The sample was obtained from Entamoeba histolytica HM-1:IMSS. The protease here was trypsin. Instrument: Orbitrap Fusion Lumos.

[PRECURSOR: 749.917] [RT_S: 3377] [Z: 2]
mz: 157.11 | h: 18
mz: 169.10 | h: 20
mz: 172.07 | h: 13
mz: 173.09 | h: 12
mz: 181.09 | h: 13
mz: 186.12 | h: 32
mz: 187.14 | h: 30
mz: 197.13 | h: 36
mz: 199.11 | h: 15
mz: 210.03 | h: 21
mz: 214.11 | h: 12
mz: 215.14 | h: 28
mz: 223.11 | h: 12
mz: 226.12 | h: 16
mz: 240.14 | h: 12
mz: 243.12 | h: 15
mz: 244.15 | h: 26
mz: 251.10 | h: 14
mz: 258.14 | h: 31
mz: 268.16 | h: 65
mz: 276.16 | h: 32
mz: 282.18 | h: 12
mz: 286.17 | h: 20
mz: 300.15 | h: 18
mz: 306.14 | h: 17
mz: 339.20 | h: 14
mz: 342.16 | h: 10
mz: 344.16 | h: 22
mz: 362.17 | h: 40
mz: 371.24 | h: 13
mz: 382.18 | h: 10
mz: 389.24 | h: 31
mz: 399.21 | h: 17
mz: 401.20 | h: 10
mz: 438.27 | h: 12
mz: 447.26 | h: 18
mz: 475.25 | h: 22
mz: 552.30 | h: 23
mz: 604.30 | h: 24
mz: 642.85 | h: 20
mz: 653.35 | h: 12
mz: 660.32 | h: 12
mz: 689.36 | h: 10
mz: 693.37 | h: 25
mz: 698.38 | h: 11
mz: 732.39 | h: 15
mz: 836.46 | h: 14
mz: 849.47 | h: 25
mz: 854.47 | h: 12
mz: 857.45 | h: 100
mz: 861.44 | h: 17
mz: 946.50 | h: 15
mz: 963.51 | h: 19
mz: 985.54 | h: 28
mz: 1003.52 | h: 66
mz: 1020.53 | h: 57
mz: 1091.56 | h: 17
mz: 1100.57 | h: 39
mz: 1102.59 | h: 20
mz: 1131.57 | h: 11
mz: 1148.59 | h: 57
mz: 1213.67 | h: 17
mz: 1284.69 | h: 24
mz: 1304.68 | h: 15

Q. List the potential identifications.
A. ITALDKPAWNLEK, probability 0.99

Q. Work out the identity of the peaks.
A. 276.16 y2; 389.24 y3; 689.36 y5; 857.45 y7; 985.54 y8; 1100.57 y9; 1213.67 y10; 1284.69 y11; 642.85 y11²⁺; 693.37 y12²⁺; 215.14 b2; 258.14 y2-H2O; 197.13 b2-H2O; 187.14 a2; 300.15 ALD internal; 401.20 TALD internal
Looks chimeric with: AAYSSGKPALGVGAGNVPTYIEK (3+, m/z 750.73): 306.14 b3; 552.30 y4; 653.35 y5; 849.47 y7; 946.50 b10; 963.51 y8; 1003.52 b11; 1020.53 y9; 1102.59 b12; 1148.59 y11; 1304.68 y13